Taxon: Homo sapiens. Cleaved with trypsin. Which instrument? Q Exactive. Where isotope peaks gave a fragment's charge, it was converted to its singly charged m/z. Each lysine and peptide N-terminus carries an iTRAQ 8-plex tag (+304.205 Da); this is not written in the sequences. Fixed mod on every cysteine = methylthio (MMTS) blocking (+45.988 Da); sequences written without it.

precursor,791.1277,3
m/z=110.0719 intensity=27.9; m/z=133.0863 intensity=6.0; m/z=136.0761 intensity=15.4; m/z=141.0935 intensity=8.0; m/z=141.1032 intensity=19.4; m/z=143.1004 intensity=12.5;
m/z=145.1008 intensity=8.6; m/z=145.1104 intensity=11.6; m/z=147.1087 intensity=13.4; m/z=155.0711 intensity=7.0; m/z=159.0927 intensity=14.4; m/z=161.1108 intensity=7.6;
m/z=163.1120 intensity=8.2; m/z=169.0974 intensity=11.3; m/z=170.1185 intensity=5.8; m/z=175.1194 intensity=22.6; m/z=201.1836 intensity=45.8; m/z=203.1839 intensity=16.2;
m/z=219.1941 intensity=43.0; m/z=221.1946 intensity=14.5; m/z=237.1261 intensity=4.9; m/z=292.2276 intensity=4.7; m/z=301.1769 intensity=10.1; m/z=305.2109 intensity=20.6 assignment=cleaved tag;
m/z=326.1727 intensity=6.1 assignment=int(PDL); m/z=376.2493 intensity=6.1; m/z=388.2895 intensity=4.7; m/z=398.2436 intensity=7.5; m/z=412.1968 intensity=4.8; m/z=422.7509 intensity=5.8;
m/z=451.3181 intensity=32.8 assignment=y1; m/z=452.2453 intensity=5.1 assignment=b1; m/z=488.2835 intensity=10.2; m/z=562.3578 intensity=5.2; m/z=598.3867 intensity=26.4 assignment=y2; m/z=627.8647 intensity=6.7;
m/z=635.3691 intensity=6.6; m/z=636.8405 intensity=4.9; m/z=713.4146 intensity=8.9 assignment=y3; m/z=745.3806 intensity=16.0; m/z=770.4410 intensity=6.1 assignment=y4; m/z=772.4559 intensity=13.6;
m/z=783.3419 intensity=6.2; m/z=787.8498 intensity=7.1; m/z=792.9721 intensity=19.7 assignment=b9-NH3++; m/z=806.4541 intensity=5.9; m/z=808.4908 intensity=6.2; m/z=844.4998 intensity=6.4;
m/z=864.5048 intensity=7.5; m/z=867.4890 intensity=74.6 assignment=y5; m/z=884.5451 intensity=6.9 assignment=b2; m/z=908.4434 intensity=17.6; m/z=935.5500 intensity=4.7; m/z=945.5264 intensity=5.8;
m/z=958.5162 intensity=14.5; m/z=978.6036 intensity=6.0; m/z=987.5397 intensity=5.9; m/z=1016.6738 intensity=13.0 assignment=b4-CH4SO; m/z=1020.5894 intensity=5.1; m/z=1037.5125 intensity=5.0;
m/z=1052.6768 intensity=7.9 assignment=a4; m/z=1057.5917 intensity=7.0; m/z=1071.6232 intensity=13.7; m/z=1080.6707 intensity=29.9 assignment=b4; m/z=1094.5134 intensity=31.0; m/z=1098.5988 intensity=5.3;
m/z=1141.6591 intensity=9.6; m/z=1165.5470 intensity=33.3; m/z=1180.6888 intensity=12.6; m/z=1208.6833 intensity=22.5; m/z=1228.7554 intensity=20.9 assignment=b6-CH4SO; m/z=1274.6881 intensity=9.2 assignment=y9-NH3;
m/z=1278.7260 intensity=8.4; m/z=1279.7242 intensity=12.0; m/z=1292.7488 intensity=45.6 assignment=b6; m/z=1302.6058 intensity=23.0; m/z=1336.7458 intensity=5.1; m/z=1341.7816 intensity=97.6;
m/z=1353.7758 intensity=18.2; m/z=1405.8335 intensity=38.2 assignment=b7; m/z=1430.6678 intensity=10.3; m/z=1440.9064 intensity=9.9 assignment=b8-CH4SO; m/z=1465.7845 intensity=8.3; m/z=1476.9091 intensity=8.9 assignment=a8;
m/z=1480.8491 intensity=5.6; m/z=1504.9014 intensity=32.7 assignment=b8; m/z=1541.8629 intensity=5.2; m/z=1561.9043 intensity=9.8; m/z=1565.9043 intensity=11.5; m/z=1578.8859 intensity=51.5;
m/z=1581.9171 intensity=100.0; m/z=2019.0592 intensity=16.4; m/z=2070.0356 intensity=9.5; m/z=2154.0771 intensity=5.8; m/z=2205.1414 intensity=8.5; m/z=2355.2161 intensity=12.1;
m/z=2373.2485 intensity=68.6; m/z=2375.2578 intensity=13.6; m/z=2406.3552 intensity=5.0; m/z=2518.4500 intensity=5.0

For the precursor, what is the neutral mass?
2370.361 Da; that is (m/z − 1.00728) times 3.

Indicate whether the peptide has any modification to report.
Yes. What should be reported: oxidation on M1 and deamidation on N11.

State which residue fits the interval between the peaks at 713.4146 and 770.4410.
That is a gap of 57.0264, so it matches glycine (G) (residue mass 57.0215).

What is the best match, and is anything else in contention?
M(+15.99)KPVPDLVPGN(+0.98)FK (confidence 98%)

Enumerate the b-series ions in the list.
b1, b2, b4, b6, b7 and b8.

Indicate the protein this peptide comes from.
Fibrinogen alpha chain (FGA, P02671), residues 226 to 238.